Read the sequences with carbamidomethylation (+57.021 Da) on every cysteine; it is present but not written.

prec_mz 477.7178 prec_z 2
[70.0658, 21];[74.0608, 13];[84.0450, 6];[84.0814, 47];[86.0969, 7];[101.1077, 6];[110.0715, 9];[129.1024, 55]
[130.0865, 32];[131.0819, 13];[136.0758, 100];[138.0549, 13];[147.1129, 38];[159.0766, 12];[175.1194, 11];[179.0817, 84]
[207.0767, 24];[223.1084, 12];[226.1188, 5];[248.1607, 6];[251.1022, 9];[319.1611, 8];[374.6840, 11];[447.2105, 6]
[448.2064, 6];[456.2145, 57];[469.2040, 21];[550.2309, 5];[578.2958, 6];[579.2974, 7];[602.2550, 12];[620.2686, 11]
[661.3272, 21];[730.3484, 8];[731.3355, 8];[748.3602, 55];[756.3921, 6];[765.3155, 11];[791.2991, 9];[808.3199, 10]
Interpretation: [+43.0058]-YSGREGDK
Match confidence: very high, 99%
Chemical formula: C38H59N13O16
Calculated mass: 953.4203 Da
Precursor error: +0.8 ppm
Explained intensity: 68%
Cleavages seen: 5 of 7
Neutral mass: 953.421 Da
Stretches of unproven order: G3-R4, G6-D7
Interpreted peaks: 84.0450 E-H2O immonium, 84.0814 K-NH3 immonium, 101.1077 K immonium, 129.1024 y1-H2O, 130.0865 y1-NH3, 136.0758 Y immonium, 147.1129 y1, 179.0817 a1, 207.0767 b1, 319.1611 y3, 374.6840 y7^2, 448.2064 y4, 469.2040 parent-NH3^2, 661.3272 y6, 730.3484 y7-H2O, 731.3355 y7-NH3, 748.3602 y7, 791.2991 b7-NH3, 808.3199 b7

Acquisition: The sample was taken from Homo sapiens. Protease: trypsin. Precursors were fragmented using HCD.